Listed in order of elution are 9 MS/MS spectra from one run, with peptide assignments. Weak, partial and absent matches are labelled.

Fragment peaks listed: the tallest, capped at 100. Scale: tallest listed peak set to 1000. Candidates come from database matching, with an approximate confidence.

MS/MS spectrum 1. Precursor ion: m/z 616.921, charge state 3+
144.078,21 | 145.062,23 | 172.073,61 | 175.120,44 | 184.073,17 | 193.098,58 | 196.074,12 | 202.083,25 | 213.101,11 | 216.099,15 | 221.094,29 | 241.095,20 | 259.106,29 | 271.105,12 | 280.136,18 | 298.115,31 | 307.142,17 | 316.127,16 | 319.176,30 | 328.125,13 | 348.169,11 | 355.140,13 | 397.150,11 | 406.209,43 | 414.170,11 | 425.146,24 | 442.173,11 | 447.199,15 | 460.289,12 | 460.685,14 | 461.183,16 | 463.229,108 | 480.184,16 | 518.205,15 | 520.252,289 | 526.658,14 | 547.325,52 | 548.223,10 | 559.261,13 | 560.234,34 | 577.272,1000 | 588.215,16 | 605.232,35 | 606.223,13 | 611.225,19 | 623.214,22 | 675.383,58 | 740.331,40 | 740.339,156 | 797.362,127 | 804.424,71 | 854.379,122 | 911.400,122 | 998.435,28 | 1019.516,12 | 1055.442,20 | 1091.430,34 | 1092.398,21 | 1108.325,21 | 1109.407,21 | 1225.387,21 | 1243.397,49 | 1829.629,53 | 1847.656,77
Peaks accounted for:
ion	m/z
y1 +R	175.12
y3 +GS	319.18
y4 +S	406.21
y5 +G	463.23
y6 +G	520.25
y7 +G	577.27
y8 +Y	740.33
y9 +G	797.36
y10 +G	854.38
y11 +G	911.40
y12 +S	998.44
b2 +[+57.0215]-GG	172.07
b3 +S	259.11
b4 +G	316.13
y7-18	559.26
y7-18^2	280.14
y11-18^2	447.20
y14-17^2	548.22
b3-18	241.10
b4-18	298.12
b5-18	355.14
b6-18	442.17
b7-18	605.23
b15-18	1091.43
a2	144.08
internal-GS	145.06
internal-GSG-18	184.07
internal-YG-28	193.10
internal-GSG	202.08
internal-YG	221.09
Putative peptide: [+57.0215]-GGSGGSYGGGGSGGGYGGGSGSR, uncertain, 60%

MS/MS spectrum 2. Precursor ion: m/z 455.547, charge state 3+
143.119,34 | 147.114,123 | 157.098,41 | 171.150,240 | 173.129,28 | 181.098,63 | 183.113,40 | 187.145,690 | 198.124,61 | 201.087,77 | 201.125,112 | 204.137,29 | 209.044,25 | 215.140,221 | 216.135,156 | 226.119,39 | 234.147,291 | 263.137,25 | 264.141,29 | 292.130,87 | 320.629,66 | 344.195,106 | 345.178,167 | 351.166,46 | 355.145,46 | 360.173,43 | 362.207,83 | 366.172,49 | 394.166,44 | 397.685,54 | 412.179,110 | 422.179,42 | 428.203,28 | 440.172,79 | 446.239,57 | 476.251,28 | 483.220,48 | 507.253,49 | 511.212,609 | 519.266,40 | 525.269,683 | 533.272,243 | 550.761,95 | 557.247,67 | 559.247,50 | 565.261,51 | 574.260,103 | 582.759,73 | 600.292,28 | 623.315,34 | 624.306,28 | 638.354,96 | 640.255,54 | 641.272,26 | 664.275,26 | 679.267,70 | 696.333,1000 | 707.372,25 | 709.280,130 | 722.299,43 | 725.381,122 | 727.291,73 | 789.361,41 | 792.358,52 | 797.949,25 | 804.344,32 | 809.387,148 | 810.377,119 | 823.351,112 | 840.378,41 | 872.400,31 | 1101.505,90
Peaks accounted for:
ion	m/z
y1 +K	147.11
y2 +S	234.15
y3 +Q	362.21
y4 +Y	525.27
y4^2	263.14
y5 +L	638.35
y6 +S	725.38
b2 +SK	216.14
b4 +AE[+23.9581]	440.17
b5 +A	511.21
b6 +E	640.26
b6^2	320.63
b7 +S	727.29
b8 +L	840.38
y3-18	344.20
y3-17	345.18
y4-18	507.25
y6-18	707.37
b2-18	198.12
b7-18	709.28
b7-18^2	355.15
b8-17	823.35
b8-17^2	412.18
b10-18^2	557.25
a5	483.22
internal-SL-28	173.13
internal-SL-18	183.11
internal-AE	201.09
internal-SL	201.13
internal-YQ	292.13
Putative peptide: SKAEAESLYQSK, carrying an aluminium ion in place of three protons (+23.958 Da) at an undetermined site, probable, 90%

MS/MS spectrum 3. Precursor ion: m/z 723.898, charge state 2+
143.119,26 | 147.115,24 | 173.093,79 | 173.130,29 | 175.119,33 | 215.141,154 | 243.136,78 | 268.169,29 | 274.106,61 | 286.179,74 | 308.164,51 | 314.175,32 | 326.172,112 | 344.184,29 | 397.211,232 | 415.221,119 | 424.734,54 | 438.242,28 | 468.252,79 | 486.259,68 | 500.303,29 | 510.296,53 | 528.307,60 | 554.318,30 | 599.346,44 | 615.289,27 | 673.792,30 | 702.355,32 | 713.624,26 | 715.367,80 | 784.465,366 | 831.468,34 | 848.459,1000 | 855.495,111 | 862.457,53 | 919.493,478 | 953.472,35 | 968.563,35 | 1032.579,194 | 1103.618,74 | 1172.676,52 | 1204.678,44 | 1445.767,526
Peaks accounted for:
ion	m/z
y1 +K	147.12
y7	848.46
y7^2	424.73
y8 +A	919.49
y9 +L	1032.58
y10 +A	1103.62
y11 +T	1204.68
b2 +EI	243.14
b3 +T	344.18
b4 +A	415.22
b5 +L	528.31
b6 +A	599.35
y7-64	784.47
y8-64	855.50
b3-18	326.17
b4-18	397.21
b5-18	510.30
a2	215.14
internal-TA	173.09
internal-ITA-18	268.17
internal-ITA	286.18
internal-PSTM[+15.9949]K[+27.9949]I	702.36
Putative peptide: EITALAPSTM[+15.9949]K[+27.9949]IK, favoured, 80% or EITALAPSTM[+15.9949]KIK[+27.9949], outside chance, 5%
Localization is not certain.

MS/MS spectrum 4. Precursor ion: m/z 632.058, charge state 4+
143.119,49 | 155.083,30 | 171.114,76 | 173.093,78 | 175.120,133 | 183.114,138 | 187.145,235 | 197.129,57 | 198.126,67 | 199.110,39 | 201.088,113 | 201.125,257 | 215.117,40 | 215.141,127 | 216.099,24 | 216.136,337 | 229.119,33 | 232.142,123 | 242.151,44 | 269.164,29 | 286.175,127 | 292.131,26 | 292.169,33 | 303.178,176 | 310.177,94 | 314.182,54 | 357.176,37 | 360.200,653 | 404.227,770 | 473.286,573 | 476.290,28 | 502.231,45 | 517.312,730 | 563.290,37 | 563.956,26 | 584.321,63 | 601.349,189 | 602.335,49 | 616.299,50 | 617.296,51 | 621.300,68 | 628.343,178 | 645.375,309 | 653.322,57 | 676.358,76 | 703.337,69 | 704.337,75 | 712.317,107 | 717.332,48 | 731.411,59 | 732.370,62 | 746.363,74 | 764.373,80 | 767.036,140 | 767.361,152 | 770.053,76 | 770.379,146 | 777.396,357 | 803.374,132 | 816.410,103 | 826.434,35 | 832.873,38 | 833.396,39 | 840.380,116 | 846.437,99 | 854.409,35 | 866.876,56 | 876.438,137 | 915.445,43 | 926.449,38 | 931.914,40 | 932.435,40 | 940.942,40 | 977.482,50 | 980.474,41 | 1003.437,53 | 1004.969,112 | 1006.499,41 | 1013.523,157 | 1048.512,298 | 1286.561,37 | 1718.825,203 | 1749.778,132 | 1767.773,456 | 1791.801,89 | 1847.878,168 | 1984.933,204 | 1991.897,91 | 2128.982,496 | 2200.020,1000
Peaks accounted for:
ion	m/z
y1 +R	175.12
y2 +G	232.14
y3 +A	303.18
y4 +T	404.23
y5 +I	517.31
y6 +Q	645.38
b2 +SK	216.14
b6	616.30
b7 +S	703.34
b8 +L	816.41
b15	1767.77
b16^2 +L	940.94
b17^2 +Q	1004.97
y2-17	215.12
y6-17	628.34
y6-18^2	314.18
b2-18	198.13
b2-17	199.11
b3-18	269.16
b12-17^2	653.32
b15-18	1749.78
b16-18^2	931.91
b16-17^2	932.44
b17-17	1991.90
internal-ITA	286.18
Putative peptide: SKAEAESLYQSKYEELQITAGR plus an aluminium ion in place of three protons (+23.958 Da), site not determined, probable, 90%

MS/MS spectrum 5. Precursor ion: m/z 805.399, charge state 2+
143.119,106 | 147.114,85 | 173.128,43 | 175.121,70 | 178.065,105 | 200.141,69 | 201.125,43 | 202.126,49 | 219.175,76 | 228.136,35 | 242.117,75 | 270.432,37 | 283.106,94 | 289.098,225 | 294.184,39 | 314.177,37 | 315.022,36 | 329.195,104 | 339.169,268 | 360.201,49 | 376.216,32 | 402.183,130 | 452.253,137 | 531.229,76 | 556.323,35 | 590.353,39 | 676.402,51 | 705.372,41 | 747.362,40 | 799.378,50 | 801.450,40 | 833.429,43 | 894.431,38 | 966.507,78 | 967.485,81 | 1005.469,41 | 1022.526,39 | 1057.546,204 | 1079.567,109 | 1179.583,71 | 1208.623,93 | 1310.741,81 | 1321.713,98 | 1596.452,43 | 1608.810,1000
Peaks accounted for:
ion	m/z
y1 +K	147.11
y3 +QT	376.22
y5 +TL	590.35
y6 +N[+0.9840]	705.37
y8 +NF	966.51
y9 +I	1079.57
y10 +E	1208.62
y11 +L	1321.71
b2 +C[+57.0215]Q	289.10
b3 +L	402.18
b4 +E	531.23
Putative peptide: C[+57.0215]QLEINFN[+0.9840]TLQTK, probable, 85% or C[+57.0215]QLEIN[+0.9840]FNTLQTK, outside chance, 10%
Localization is not certain.

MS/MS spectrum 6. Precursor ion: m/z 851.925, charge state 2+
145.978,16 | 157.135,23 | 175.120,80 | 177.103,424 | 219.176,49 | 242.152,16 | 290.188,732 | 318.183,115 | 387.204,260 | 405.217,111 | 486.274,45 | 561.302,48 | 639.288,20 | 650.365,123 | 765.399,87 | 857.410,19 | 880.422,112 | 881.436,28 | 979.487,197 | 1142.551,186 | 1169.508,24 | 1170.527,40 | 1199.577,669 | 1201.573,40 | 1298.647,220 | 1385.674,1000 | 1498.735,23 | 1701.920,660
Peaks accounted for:
ion	m/z
y1 +R	175.12
y5	650.37
y6 +D	765.40
y7 +D	880.42
y8 +V	979.49
y9 +Y	1142.55
y10 +G	1199.58
y11 +V	1298.65
y12 +S	1385.67
b2 +[+57.0215]-FI	318.18
b3 +S	405.22
b5 +VG	561.30
b3-18	387.20
b4-18	486.27
a1	177.10
a2	290.19
Putative peptide: [+57.0215]-FISVGYVDDTQFVR, favoured, 65%

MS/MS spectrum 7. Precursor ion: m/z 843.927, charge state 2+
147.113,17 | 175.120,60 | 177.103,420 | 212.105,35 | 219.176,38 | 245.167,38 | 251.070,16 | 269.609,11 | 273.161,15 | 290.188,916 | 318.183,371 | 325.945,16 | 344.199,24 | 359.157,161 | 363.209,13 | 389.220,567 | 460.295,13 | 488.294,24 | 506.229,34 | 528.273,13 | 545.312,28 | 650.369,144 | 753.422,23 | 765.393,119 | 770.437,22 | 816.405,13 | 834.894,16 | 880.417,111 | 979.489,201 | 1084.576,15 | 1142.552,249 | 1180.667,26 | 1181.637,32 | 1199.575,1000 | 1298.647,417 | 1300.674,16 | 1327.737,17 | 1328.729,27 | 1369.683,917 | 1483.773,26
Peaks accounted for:
ion	m/z
y1 +R	175.12
y5	650.37
y6 +D	765.39
y7 +D	880.42
y8 +V	979.49
y9 +Y	1142.55
y10 +G	1199.58
y11 +V	1298.65
y12 +A	1369.68
b2 +[+57.0215]-FI	318.18
b3 +A	389.22
b4 +V	488.29
b5 +G	545.31
a1	177.10
a2	290.19
a4	460.30
Putative peptide: [+57.0215]-FIAVGYVDDTQFVR, favoured, 65%

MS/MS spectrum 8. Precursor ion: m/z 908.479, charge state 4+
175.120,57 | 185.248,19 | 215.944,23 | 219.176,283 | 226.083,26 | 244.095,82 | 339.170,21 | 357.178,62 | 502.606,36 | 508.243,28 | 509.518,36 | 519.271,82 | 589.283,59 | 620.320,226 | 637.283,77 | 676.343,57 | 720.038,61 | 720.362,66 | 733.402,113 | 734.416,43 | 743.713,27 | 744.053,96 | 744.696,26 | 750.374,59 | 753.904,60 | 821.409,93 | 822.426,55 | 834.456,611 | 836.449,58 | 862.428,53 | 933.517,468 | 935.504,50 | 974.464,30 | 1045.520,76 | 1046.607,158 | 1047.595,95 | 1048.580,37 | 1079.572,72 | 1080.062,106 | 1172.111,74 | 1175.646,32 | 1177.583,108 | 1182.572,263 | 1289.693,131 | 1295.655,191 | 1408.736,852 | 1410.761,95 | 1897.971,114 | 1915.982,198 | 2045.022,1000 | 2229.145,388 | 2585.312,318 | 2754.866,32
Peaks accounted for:
ion	m/z
y1 +R	175.12
y4 +C[+57.0215]LA	519.27
y5 +T	620.32
y6 +L	733.40
y7 +T	834.46
y8 +V	933.52
y9 +L	1046.61
y10 +E	1175.65
y11 +N	1289.69
b9	1045.52
b10 +H	1182.57
b11 +L	1295.66
b12 +L	1408.74
b13^3 +P	502.61
b17	1915.98
b18 +E	2045.02
b19^3 +L	720.04
b20 +A	2229.15
b20^3	743.71
b23 +LNE	2585.31
b23^3	862.43
b17-18	1897.97
internal-NE-18	226.08
internal-NE	244.10
internal-LNE-18	339.17
internal-LNE	357.18
internal-PPPSE	508.24
internal-PPPSEE	637.28
Putative peptide: [+57.0215]-SGNTFRPEVHLLPPPSEELALNELVTLTC[+57.0215]LAR, favoured, 75%

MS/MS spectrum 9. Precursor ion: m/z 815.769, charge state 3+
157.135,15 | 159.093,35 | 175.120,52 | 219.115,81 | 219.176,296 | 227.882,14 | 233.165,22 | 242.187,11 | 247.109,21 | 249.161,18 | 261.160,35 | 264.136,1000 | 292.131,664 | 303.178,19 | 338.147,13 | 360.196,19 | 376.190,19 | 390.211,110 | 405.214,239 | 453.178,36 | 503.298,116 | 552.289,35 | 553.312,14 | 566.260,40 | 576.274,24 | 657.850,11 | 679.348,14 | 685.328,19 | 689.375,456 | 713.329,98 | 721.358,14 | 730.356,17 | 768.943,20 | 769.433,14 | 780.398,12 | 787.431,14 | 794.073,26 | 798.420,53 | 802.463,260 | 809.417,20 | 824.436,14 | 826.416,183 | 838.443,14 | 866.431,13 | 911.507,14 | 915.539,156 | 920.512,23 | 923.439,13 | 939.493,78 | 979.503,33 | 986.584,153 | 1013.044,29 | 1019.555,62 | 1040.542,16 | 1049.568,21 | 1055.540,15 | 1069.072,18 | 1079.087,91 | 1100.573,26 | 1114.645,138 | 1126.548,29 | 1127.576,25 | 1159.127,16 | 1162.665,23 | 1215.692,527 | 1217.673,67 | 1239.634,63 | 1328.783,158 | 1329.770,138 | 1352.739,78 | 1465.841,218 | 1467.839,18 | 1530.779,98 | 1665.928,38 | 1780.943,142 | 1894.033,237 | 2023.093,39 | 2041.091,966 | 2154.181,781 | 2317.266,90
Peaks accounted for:
ion	m/z
y1 +R	175.12
y2 +Q	303.18
y3 +S	390.21
y4 +L	503.30
y5 +W	689.38
y6 +I	802.46
y7 +L	915.54
y8 +A	986.58
y9 +Q	1114.65
y10 +T	1215.69
y11 +I	1328.78
y12 +H	1465.84
y13^2 +A	768.94
y14 +E	1665.93
y15 +D	1780.94
y16 +I	1894.03
y17 +F	2041.09
y18 +I	2154.18
y19 +Y	2317.27
y19^2	1159.13
b2 +[+57.0215]-AY	292.13
b3 +I	405.21
b4 +F	552.29
b6 +ID	780.40
b13	1530.78
y17-18	2023.09
y18-17^2	1069.07
b12-18^2	721.36
b17-18^2	1019.56
b19-17^2	1127.58
a2	264.14
internal-IF-28	233.17
internal-IF	261.16
internal-EAH	338.15
internal-FID	376.19
internal-DEAH	453.18
immonium W	159.09
Putative peptide: [+57.0215]-AYIFIDEAHITQALIWLSQR, probable, 85%

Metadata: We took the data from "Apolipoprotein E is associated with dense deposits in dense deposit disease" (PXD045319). This sample is of Homo sapiens origin. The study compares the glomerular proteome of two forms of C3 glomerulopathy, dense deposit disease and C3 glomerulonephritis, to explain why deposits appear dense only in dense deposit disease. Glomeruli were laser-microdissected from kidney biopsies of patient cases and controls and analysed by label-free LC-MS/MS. FFPE kidney sections; glomeruli laser-microdissected, heat-extracted in Tris/zwittergent, reduced (TCEP), alkylated, trypsin/LysC digested; nanoLC C18 80-min gradient, DDA on Orbitrap Exploris 480 or Q Exactive HF. Recorded for this sample: material: laser-microdissected glomeruli (FFPE kidney biopsy); clinical group: C3 glomerulonephritis. Digestion of the proteins employed trypsin.